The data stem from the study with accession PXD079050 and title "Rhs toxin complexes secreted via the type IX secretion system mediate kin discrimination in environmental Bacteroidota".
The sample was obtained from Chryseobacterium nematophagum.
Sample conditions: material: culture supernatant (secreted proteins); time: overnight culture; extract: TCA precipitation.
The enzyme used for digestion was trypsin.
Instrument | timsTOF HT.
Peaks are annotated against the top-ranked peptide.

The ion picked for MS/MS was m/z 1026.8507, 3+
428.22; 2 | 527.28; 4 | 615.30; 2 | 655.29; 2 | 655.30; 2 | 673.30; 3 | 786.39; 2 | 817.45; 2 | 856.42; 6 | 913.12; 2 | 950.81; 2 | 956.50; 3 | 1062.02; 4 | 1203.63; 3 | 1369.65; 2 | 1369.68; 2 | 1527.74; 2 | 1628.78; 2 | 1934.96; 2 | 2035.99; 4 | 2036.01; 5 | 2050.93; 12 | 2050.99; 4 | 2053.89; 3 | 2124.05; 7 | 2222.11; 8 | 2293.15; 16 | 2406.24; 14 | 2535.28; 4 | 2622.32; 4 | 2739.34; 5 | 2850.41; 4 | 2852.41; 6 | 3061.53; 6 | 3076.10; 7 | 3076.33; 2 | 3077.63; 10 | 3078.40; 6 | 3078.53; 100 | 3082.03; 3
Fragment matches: 817.45 = y7, 1934.96 = y17, 2036.01 = y18 +T, 1062.02 = y19^2 +S, 2222.11 = y20 +V, 2293.15 = y21 +A, 2406.24 = y22 +L, 1203.63 = y22^2, 2535.28 = y23 +E, 2622.32 = y24 +S, 913.12 = y25^3 +D, 2850.41 = y26 +I, 950.81 = y26^3, 673.30 = b6, 786.39 = b7 +L, 956.50 = b9 +AV, 655.30 = b6-H2O, 3078.53 = precursor
Best candidate: DIIDSELAVSTDDGNKVFDNINSALKER (prob. 90%)
Precursor error: +4.9 ppm
Intensity explained: 64%
Bond coverage: 11 of 27
Protein match: DUF4325 domain-containing protein (D1632_00180, A0A3M7LGL7)
Residues: 14-41
Neutral mass: 3077.530 Da
Stretches of unproven order: D1-I2, D12-I21, N22-R28